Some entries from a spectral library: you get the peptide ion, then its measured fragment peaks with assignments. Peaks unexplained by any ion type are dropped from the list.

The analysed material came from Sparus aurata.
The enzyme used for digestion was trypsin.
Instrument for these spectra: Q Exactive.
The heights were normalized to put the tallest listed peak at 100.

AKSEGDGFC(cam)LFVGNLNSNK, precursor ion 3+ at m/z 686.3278
(147.112,25%) = y1
(183.112,8%) = b2-NH3
(200.138,21%) = b2
(261.155,16%) = y2
(348.186,13%) = y3
(388.163,9%) = b8-NH3++
(462.229,19%) = y4
(575.312,13%) = y5
(689.355,15%) = y6
(729.348,10%) = y7-NH3
(746.375,100%) = y7
(792.348,18%) = b8
(845.439,43%) = y8
(952.378,20%) = b9
(992.510,28%) = y9
(1065.462,30%) = b10
(1212.535,11%) = b11
Assignment confidence: near certain, 99%

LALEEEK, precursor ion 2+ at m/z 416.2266
(84.044,8%) = E-H2O immonium
(84.081,11%) = K-NH3 immonium
(86.097,100%) = L/I immonium
(102.055,6%) = E immonium
(129.102,9%) = y1-H2O
(130.086,5%) = y1-NH3
(147.112,8%) = y1
(157.133,21%) = a2
(185.127,12%) = b2
(215.138,5%) = internal-LE-CO
(241.080,2%) = internal-EE-H2O
(243.132,3%) = internal-LE
(258.143,5%) = y2-H2O
(259.091,2%) = internal-EE
(276.154,5%) = y2
(372.174,1%) = internal-LEE
(387.185,4%) = y3-H2O
(405.195,3%) = y3
(516.226,2%) = y4-H2O
(534.237,5%) = y4
(647.320,11%) = y5
(718.358,9%) = y6
Assignment confidence: near certain, 99%

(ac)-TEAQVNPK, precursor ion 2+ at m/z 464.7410
(70.065,82%) = P immonium
(72.081,50%) = V immonium
(74.060,54%) = T immonium
(84.045,65%) = E-H2O immonium
(84.081,42%) = K-NH3 immonium
(101.071,94%) = Q immonium
(102.055,100%) = E immonium
(116.070,25%) = a1
(129.102,43%) = y1-H2O
(130.086,25%) = y1-NH3
(144.065,28%) = b1
(147.112,44%) = y1
(226.154,11%) = y2-H2O
(244.164,74%) = y2
(255.096,55%) = b2-H2O
(273.106,20%) = b2
(341.180,14%) = y3-NH3
(344.143,10%) = b3
(358.206,38%) = y3
(457.274,24%) = y4
(568.305,16%) = y5-NH3
(585.332,18%) = y5
(656.368,28%) = y6
Assignment confidence: near certain, 99%